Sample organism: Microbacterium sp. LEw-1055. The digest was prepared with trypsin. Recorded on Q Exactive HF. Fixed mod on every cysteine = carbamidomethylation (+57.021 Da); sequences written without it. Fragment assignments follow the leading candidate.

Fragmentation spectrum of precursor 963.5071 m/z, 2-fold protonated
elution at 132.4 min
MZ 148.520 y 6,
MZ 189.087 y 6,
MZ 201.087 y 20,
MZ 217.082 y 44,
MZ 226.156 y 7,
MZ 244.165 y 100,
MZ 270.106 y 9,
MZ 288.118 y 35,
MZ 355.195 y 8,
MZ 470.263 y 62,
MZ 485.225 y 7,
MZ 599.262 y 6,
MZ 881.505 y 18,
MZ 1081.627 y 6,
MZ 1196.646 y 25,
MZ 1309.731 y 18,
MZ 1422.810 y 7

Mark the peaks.
- a2, 189.09
- internal-EA, 201.09
- b2, 217.08
- y2-H2O, 226.16
- y2, 244.17
- b3-H2O, 270.11
- b3, 288.12
- y3-H2O, 355.20
- y4, 470.26
- b6-H2O, 599.26
- y8, 881.51
- y10, 1081.63
- y11, 1196.65
- y12, 1309.73
- y13, 1422.81

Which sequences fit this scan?
SEAESLLDTVLNALPEPK
How sure: 99%
Runners-up: none in contention

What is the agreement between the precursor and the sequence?
Computed m/z 963.5069, giving +0.2 ppm error.

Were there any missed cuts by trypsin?
No missed cleavages.

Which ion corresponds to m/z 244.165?
m/z 244.165 is due to y2, that is, the last 2 residues (PK), charge 1+.

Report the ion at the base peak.
m/z 244.165: y2, the last 2 residues (PK), charge 1+.